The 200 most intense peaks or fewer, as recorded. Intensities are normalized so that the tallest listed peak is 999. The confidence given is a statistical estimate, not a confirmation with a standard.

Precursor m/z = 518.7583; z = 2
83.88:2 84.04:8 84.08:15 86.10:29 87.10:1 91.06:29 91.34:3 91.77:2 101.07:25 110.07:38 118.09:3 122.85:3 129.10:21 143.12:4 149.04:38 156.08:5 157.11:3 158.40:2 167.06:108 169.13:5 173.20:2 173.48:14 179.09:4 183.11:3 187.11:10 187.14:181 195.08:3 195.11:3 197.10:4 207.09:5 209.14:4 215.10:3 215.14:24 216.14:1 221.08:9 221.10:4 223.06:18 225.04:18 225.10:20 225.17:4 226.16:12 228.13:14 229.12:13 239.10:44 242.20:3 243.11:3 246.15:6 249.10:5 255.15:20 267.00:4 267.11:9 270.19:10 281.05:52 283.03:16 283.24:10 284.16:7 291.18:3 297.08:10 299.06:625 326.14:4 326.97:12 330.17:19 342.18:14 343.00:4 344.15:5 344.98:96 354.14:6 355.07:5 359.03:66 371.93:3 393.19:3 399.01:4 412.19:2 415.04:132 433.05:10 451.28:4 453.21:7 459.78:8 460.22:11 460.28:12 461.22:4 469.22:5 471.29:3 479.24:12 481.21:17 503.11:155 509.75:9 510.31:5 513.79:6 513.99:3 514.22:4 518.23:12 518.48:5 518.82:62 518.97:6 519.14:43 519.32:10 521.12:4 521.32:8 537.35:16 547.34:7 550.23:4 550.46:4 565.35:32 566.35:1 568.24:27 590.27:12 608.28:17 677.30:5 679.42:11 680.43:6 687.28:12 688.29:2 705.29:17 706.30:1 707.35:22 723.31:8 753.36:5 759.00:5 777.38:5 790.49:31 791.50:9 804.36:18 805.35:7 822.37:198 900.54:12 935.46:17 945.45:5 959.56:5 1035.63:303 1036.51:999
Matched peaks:
118.09  y1
255.15  y2
342.18  y3
479.24  y4
608.28  y5
707.35  y6
822.37  y7
935.46  y8
215.14  b2
330.17  b3
460.22  b8 2+
461.22  y4-H2O
590.27  y5-H2O
804.36  y7-H2O
187.14  a2
509.75  precursor-H2O 2+
1036.51  precursor
84.04  Imm-E-H2O
86.10  Imm-L/I
110.07  Imm-H
87.10  Imm-L/I iso1
216.14  b2 iso1
Top hit: TIDVEHSHV - 0.99
Modifications: none; Elemental formula: C44H69N13O16; Residues whose order the peaks leave open: none

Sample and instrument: Biological source: Homo sapiens. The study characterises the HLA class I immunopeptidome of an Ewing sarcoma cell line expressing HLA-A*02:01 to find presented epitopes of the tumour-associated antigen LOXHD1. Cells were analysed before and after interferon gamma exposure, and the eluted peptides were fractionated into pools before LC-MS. Sample conditions: run type: fraction series; strain: SK-N-MC expressing HLA-A*02:01; material: cells; health: Ewing sarcoma; treatment: untreated; extract: HLA class I peptides (bb7.2 immunoprecipitation); fraction: 2. Sample preparation did not include digestion with a protease. Measured on Orbitrap Fusion.